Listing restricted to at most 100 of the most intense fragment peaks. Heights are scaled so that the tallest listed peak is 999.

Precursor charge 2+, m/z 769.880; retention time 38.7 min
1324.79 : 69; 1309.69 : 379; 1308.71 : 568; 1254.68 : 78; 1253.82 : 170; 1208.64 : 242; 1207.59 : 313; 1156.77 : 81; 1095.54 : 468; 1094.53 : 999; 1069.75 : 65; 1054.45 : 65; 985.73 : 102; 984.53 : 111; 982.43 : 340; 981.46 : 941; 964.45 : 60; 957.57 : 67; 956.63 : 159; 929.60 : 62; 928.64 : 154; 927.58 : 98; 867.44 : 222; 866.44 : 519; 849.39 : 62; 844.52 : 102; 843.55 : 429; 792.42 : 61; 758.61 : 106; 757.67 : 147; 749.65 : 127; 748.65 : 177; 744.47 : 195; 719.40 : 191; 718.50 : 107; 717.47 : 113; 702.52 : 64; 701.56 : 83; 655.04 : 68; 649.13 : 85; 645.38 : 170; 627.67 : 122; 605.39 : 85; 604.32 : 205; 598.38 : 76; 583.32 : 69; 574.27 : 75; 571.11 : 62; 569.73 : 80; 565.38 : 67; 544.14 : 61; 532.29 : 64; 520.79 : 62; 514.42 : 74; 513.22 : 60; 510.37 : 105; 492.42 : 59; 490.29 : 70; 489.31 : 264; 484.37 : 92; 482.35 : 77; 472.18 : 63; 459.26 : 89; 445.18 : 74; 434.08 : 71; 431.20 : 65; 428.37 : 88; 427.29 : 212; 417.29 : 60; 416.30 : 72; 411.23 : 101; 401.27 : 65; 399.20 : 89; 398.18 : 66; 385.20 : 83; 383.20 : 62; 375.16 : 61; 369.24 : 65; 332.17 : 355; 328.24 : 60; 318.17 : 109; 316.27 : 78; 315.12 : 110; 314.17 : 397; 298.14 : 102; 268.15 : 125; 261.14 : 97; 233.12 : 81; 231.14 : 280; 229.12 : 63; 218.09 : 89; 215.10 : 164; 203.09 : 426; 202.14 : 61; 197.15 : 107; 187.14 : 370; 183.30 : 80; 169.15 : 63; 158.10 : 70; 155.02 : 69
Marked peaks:
y3 +LSR 375.16
y4 +N 489.31
y5 +D 604.32
y6 +D 719.40
y7 +F 866.44
y8 +D 981.46
y9 +I 1094.53
y10 +I 1207.59
y11 +T 1308.71
y11++ 655.04
b2 +MV 231.14
b3 +T 332.17
b4 +I 445.18
y1-NH3 158.10
y4-NH3 472.18
y7-NH3 849.39
y8-NH3 964.45
b3-H2O 314.17
b4-H2O 427.29
a2 203.09
a6 645.38
a7 792.42
y4 M+1 490.29
y5 M+1 605.39
y7 M+1 867.44
y8 M+1 982.43
y9 M+1 1095.54
y10 M+1 1208.64
y11 M+1 1309.69
Match: MVTIIDFDDNLSR
How sure: confident
Monoisotopic mass: 1537.7446 Da; Share of listed intensity explained: 54%; Bonds covered: 9 of 12; Stretches of unproven order: M1-V2, L11-R13

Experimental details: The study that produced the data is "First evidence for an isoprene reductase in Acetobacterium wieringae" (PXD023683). Experimental condition: organism: enrichment culture (Acetobacterium wieringae and Comamonas sp.); material: cells; medium: H2/bicarbonate minimal medium; treatment: isoprene; time: 10 days. The digest was prepared with trypsin. Instrument: Orbitrap Fusion Lumos (fragmentation by HCD). Expect fragment mass errors of up to 0.5 m/z.